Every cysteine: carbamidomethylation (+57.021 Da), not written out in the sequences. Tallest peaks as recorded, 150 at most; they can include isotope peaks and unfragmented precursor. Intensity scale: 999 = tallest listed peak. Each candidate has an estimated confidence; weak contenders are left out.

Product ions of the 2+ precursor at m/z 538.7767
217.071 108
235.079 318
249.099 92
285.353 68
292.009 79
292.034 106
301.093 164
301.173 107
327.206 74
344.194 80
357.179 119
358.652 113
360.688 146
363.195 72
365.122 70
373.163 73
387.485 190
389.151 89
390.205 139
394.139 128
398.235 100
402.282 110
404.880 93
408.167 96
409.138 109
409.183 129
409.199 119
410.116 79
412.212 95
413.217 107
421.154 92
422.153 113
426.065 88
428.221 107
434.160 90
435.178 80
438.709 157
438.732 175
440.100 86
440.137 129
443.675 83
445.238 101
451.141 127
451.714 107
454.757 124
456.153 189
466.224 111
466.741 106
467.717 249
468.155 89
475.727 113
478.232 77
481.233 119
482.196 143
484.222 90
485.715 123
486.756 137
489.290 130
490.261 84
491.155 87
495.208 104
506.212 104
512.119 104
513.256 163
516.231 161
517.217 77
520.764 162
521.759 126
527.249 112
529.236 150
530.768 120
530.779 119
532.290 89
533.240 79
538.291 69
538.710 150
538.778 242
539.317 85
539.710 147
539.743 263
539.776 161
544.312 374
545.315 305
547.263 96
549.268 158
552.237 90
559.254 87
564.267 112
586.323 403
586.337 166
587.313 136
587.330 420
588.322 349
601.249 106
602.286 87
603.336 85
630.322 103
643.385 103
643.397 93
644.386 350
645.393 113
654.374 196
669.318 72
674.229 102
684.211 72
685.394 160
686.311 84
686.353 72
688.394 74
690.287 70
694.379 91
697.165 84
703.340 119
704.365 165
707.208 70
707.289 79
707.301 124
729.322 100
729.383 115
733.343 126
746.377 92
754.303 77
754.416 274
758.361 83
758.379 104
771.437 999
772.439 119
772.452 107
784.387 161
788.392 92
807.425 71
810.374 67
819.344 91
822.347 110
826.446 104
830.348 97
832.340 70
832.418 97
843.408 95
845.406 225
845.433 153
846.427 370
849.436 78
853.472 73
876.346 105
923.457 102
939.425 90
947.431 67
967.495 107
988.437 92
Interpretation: N[Ammonia-loss]HAQVVAQAR
Confidence in the match: 65%
Fragment assignments: 544.312 is y(5), 643.385 is y(6), 771.437 is y(7), 235.079 is b(2), 533.240 is b(5), 703.340 is b(7), 357.179 is y(3)-NH3, 428.221 is y(4)-NH3, 754.416 is y(7)-NH3, 217.071 is b(2)-H2O, 686.311 is b(7)-NH3, 538.778 is parent^2+, 772.439 is y(7) M+1

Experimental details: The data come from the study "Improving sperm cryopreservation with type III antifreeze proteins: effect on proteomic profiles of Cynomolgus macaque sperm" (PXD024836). Conditions of this sample: organism: Macaca fascicularis; material: sperm. The proteins underwent trypsin digestion. Measurements were performed with timsTOF Pro as the instrument.